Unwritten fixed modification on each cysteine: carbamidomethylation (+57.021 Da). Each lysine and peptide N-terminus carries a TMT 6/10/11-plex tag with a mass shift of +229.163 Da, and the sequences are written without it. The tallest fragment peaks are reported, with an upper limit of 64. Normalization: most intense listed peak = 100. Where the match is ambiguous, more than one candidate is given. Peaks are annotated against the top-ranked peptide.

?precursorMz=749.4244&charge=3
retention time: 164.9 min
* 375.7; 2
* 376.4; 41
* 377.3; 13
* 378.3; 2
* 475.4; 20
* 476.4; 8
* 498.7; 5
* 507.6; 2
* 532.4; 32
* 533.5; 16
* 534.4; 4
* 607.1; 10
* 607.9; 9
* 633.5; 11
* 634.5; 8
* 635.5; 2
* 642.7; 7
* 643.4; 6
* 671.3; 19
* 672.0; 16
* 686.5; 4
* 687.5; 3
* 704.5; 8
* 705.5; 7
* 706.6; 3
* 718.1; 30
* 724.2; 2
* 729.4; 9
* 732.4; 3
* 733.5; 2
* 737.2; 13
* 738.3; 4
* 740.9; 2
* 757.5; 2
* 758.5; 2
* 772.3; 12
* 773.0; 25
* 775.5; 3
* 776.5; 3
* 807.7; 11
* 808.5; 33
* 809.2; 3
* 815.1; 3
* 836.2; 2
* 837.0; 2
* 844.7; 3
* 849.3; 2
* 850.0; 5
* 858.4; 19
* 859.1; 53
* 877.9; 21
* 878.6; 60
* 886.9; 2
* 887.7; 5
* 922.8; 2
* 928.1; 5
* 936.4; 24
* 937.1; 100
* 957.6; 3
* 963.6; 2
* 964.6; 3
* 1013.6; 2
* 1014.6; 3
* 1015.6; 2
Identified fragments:
m/z 376.4: y1
m/z 475.4: y2
m/z 532.4: y3
m/z 633.5: y4
m/z 704.5: y5
m/z 775.5: y6
m/z 963.6: y8
m/z 1013.6: b8
m/z 607.1: b10++
m/z 671.3: b12++
m/z 772.3: b14++
m/z 807.7: b15++
m/z 858.4: b16++
m/z 686.5: y5-H2O
m/z 757.5: y6-H2O
m/z 808.5: y15-H2O++
m/z 936.4: b18++ or y18-H2O++
m/z 377.3: y1 iso1
m/z 476.4: y2 iso1
Peptide call: QALAEATVQAAGMAATGVK [high]
Mods: only the fixed ones
Mass error: +0.3 ppm
Matched intensity: 37%
Backbone bonds with an ion: 10 of 18
From protein: Intermembrane lipid transfer protein VPS13A (VPS13A, Q96RL7)
Taxon: Homo sapiens
Measured neutral mass: 2245.251 Da
Order not shown by the fragments: Q1-V8, Q9-A10

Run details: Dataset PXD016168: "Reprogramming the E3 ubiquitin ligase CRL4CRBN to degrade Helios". organism=Homo sapiens. The proteins underwent trypsin digestion. The spectra come from Orbitrap Fusion Lumos, and fragmentation was by CID. Fragment m/z values are accurate only to about 0.5.